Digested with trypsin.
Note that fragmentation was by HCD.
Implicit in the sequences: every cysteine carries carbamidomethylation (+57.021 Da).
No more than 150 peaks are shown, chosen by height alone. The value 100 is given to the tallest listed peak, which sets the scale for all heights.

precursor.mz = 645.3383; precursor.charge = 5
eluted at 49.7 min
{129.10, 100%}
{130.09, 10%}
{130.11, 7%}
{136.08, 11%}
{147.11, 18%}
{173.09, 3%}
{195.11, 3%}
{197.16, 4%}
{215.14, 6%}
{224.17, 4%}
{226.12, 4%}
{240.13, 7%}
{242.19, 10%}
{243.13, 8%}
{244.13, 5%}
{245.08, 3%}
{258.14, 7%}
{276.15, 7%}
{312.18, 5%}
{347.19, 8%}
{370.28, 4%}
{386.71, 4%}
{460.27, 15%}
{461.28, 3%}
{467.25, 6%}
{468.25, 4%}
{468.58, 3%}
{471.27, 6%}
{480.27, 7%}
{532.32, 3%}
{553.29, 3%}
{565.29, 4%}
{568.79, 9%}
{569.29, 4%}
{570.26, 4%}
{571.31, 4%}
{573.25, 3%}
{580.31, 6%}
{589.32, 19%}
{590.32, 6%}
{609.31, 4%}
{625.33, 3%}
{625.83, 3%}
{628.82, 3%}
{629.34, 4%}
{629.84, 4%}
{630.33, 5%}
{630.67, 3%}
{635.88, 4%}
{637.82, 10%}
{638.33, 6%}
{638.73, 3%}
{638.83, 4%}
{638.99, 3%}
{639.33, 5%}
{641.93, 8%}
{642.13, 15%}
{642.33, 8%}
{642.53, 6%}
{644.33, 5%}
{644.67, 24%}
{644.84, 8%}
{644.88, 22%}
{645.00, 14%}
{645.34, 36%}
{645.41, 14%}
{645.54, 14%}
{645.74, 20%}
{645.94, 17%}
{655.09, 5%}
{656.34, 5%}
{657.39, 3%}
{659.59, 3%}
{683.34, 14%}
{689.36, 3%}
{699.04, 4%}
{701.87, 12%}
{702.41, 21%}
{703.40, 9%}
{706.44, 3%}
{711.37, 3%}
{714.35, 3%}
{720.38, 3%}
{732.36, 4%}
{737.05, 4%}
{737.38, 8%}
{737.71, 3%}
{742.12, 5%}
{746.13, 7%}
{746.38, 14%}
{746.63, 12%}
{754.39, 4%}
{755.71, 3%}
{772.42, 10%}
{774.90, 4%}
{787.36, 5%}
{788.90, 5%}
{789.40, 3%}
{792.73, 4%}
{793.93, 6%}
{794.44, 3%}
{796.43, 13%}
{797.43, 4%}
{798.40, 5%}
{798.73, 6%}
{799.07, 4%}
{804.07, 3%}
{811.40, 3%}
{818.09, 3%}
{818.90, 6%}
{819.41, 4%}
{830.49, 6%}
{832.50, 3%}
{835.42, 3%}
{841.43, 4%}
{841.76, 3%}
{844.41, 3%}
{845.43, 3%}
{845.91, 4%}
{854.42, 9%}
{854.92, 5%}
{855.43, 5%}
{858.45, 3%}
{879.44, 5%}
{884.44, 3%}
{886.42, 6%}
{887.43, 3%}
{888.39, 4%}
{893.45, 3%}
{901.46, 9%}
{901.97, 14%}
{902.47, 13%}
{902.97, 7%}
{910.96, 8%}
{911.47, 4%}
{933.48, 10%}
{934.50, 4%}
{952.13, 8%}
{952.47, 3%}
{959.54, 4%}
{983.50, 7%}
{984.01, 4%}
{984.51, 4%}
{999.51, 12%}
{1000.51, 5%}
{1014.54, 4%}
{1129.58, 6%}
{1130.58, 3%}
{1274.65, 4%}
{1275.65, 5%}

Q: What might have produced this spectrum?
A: KLKGTEDELDKYSEALKDAQ[Deamidated]EKLELAEK (confidence 99%)

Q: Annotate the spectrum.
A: y1-H2O = 129.10; prec 5+ = 645.34; y6 = 702.41; prec 5+ 13C2 = 645.74; y5 = 589.32; y1 = 147.11; prec 5+ 13C3 = 645.94; y4 = 460.27; prec-NH3 5+ 13C = 642.13; prec 5+ 13C = 645.54; y16 2+ = 901.97; y16 2+ 13C = 902.47; y12 2+ = 701.87; Imm-Y = 136.08; y11 2+ = 637.82; y1-NH3 = 130.09; b7 = 772.42; b2 = 242.19; b15 2+ = 854.42; b8 = 901.46; y6 13C = 703.40; prec-NH3 5+ = 641.93; y3 = 347.19; y19 3+ 13C = 737.38; prec-NH3 5+ 13C2 = 642.33; internal-EL = 243.13; b16 2+ = 910.96; y17 2+ = 983.50; y2 = 276.15; y16 2+ 13C2 = 902.97; y1-H2O 13C = 130.11; b7 3+ = 258.14; y8 2+ = 480.27; y14 2+ = 793.93; prec-NH3 5+ 13C3 = 642.53; y8-H2O 2+ = 471.27; y7 = 830.49; y5 13C = 590.32; b10 = 1129.58; y10 2+ = 580.31; b14 2+ = 818.90; internal-EL-CO = 215.14; y11 2+ 13C = 638.33; b21 3+ 13C = 798.73; internal-DK = 244.13; b15 2+ 13C = 854.92; b21 3+ = 798.40; b11 2+ 13C2 = 630.33; y11 13C = 1275.65; y11 2+ 13C3 = 639.33; b15 2+ 13C2 = 855.43; y5-H2O = 571.31; y17 2+ 13C = 984.01; b11 2+ = 629.34; y17 2+ 13C2 = 984.51; y11 = 1274.65; y11 2+ 13C2 = 638.83; b10 2+ = 565.29; b16 2+ 13C = 911.47; b15-NH3 2+ = 845.91; y8 = 959.54; b3 = 370.28; b21 3+ 13C2 = 799.07; b14 2+ 13C = 819.41; y19 3+ = 737.05; b11 2+ 13C = 629.84; b2-H2O = 224.17; b7 2+ = 386.71; b9 = 1014.54; b6 = 657.39; y15 2+ = 858.45; b10 13C = 1130.58; y16-NH3 2+ = 893.45; b8-NH3 = 884.44; internal-ED = 245.08; y19 3+ 13C2 = 737.71; y14 2+ 13C = 794.44; b15-H2O 2+ = 845.43; y4 13C = 461.28; y11-H2O 2+ = 628.82

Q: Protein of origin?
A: Tropomyosin alpha-3 chain (TPM3, P06753), residues 50 to 77; number of other genes with the same peptide: 1.